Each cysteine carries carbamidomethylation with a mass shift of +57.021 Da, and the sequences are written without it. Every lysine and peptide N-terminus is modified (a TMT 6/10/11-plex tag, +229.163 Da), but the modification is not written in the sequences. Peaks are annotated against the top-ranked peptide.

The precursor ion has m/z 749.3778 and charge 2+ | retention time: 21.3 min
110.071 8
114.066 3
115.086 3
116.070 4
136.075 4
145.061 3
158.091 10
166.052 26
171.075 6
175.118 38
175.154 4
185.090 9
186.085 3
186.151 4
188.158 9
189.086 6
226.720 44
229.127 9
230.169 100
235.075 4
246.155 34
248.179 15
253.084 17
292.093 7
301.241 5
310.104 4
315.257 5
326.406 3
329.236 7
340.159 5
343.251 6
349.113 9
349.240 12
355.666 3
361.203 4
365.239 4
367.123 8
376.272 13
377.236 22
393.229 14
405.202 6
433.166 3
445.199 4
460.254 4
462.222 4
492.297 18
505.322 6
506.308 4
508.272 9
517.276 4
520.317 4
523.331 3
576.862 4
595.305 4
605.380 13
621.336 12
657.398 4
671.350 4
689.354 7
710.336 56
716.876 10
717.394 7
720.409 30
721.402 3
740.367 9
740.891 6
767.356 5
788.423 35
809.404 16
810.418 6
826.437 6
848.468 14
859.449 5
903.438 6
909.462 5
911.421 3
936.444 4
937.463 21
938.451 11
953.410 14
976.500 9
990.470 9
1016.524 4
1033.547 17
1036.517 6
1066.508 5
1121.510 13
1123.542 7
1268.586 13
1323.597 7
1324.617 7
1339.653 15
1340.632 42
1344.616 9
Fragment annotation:
mz,ion
175.118,y(1) +R
246.155,y(2) +A
462.222,y(4) +SE
689.354,y(6) +QV
788.423,y(7) +V
903.438,y(8) +D
990.470,y(9) +S
1121.510,y(10) +M
377.236,b(1) +F
508.272,b(2) +M
595.305,b(3) +S
710.336,b(4) +D
809.404,b(5) +V
937.463,b(6) +Q
1036.517,b(7) +V
1123.542,b(8) +S
1323.597,b(10) +EA
158.091,y(1)-NH3
229.127,y(2)-NH3
445.199,y(4)-NH3
671.350,y(6)-H2O
349.240,a(1)
909.462,a(6)
740.367,prec-H2O(2+)
433.166,internal MSDV
230.169,intact tag
810.418,b(5) iso1
938.451,b(6) iso1
1324.617,b(10) iso1
Matches:
  FMSDVQVSEAR, almost certain
PTMs: only the fixed ones
Elemental formula: C61[13C]4H105N16[15N]O21S
Calculated monoisotopic mass: 1496.7496 Da
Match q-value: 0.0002
Source protein: Ribonucleoside-diphosphate reductase small chain C (TSO2, Q9LSD0)
Residues: 87-97
Taxon: Arabidopsis thaliana
Precursor neutral mass: 1496.741 Da

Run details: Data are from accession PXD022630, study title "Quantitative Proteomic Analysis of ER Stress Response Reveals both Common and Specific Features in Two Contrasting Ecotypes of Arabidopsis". Material from Arabidopsis thaliana was analysed. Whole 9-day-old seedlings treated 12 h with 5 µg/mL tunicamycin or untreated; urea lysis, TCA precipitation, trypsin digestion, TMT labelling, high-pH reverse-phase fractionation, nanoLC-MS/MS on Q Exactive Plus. Conditions of this sample: material: whole seedlings. Protein digestion was performed with trypsin. Fragment ions were generated by HCD.